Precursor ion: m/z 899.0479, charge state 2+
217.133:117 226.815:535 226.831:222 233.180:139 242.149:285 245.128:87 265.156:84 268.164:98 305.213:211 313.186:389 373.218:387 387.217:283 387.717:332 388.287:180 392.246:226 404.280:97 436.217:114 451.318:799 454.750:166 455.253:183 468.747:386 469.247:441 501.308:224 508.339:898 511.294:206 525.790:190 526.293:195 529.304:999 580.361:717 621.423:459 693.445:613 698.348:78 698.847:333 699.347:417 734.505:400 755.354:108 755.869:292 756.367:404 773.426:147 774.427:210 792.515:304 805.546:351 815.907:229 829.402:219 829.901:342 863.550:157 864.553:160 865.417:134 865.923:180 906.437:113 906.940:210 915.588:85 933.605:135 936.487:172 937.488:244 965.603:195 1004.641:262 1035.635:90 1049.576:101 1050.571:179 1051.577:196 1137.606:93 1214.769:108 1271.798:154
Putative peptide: AVAAVNGPIAQALIGK(tmtpro), probability 0.50; AVAAVNGPIAQAILGK(tmtpro), probability 0.50
The sequence fits with Ile and with Leu.
Observed mass: 1796.081 Da
What each peak is for the leading candidate: {"b3": 242.149, "internal-GPI": 268.164, "intact tag": 305.213, "b4": 313.186, "y1": 451.318, "y2": 508.339, "b6": 526.293, "y3": 621.423, "y4": 734.505, "y5": 805.546, "y6": 933.605, "y7": 1004.641, "y9": 1214.769, "y10": 1271.798}

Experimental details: The digest was prepared with trypsin. These spectra were measured on Orbitrap Fusion Lumos.